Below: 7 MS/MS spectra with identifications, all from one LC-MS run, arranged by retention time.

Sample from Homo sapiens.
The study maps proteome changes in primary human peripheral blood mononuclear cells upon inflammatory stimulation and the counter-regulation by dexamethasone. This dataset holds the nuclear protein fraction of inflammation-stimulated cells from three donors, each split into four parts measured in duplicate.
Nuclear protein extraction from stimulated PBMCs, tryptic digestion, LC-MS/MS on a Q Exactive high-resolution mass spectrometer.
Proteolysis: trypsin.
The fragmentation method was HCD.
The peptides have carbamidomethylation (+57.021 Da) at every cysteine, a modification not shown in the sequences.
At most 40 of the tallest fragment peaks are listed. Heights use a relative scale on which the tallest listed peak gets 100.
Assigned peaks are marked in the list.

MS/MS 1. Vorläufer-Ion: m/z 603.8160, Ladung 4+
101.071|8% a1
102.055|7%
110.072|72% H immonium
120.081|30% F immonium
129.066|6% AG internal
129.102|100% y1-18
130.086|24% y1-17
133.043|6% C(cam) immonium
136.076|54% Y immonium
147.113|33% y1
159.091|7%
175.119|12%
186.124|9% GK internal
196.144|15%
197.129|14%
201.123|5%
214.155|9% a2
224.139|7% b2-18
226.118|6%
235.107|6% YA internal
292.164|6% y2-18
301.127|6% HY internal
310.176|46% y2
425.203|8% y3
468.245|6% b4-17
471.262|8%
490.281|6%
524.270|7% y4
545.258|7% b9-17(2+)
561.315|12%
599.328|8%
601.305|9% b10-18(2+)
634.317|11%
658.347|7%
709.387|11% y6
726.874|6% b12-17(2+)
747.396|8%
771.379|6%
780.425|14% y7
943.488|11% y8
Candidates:
1. QLKDKADFCIIHYAGKVDYK - probable, 90%
Explained intensity: 79%

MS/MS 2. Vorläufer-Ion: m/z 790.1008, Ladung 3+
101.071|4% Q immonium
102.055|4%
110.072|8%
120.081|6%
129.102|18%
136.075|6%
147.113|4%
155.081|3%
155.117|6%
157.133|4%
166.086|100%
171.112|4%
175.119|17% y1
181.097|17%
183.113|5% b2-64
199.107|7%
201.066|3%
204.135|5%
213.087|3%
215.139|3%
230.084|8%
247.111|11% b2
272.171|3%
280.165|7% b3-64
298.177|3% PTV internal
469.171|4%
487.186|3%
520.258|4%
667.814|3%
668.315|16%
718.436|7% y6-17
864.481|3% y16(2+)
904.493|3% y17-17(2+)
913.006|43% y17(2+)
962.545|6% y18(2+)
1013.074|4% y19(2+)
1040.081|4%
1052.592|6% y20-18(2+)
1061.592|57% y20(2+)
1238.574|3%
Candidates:
1. VM[Oxidation]PTVPTSQVTGPPPQPPPIRR - probable, 90%
Explained intensity: 41%

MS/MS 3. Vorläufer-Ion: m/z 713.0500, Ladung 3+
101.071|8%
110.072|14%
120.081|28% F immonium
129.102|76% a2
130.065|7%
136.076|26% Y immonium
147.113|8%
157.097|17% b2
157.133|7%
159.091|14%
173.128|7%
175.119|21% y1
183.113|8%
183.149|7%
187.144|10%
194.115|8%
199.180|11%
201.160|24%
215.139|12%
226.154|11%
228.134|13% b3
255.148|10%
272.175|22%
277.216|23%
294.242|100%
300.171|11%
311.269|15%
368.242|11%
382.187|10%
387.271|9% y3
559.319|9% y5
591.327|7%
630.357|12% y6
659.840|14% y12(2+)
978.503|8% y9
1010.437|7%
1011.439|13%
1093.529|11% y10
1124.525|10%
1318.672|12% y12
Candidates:
1. GVAYTLLTPKDSNFAGDLVR - probable, 90%
Explained intensity: 39%

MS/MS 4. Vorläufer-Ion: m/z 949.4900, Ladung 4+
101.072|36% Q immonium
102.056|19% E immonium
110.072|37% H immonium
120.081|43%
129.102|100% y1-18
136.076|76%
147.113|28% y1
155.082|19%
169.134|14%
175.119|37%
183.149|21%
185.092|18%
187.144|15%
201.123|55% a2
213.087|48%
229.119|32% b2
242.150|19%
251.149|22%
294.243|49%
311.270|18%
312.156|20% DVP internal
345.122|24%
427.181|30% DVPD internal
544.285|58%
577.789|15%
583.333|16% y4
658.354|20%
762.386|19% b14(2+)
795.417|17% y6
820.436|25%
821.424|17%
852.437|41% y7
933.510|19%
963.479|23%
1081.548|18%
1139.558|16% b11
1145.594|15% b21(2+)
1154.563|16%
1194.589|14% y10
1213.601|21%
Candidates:
1. VEGDLKGPEVDIRDPKVDIDVPDVDVQGPDWHLK - probable, 90%
Explained intensity: 43%

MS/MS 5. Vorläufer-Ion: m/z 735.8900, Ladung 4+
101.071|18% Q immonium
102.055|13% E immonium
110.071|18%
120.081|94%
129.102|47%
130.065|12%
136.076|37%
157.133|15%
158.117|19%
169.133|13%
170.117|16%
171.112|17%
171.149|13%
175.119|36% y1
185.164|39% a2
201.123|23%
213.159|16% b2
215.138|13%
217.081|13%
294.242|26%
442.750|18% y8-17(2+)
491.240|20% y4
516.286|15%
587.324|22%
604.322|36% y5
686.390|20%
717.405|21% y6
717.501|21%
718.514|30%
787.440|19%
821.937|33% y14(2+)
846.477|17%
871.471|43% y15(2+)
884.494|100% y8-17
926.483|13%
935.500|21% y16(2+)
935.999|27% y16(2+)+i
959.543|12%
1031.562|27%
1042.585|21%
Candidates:
1. LVSELDDANLQVENVRDQALILMNAR selected as M+1 - probable, 90%
Explained intensity: 43%
Further peaks fit a co-eluting peptide: KSVVGFVELTIFPTVANLNR, 3+, precursor 735.42. Ions: y4 516.286, y5 587.324, y6 686.390, y7 787.440, y9 1031.562

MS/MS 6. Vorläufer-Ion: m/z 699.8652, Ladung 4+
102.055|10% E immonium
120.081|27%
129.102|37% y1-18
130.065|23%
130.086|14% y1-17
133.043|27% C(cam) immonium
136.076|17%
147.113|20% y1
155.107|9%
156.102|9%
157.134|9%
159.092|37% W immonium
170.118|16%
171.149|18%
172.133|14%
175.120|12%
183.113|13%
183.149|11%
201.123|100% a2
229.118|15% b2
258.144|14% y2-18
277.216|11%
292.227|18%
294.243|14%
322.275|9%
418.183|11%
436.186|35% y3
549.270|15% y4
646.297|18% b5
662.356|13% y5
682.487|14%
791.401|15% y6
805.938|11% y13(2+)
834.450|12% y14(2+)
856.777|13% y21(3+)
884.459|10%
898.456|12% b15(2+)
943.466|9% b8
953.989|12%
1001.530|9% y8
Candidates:
1. DLCTRVPTWGPLRGWPLELLCEK - confident, 99%
Explained intensity: 61%

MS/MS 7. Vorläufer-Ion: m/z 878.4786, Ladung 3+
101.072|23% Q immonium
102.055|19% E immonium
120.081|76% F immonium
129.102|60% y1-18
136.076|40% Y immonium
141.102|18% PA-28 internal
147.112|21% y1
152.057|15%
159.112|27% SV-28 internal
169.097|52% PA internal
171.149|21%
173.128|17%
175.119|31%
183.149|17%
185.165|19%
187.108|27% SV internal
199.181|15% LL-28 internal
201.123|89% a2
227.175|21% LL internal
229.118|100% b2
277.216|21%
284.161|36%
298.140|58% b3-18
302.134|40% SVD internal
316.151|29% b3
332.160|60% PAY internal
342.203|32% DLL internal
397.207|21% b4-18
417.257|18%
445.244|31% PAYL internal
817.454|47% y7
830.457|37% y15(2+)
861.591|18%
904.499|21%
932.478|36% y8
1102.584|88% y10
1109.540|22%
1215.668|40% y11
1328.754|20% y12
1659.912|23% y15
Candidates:
1. VESVDLLAFPAYLLGIDSGRLQEK - probable, 90%
Explained intensity: 82%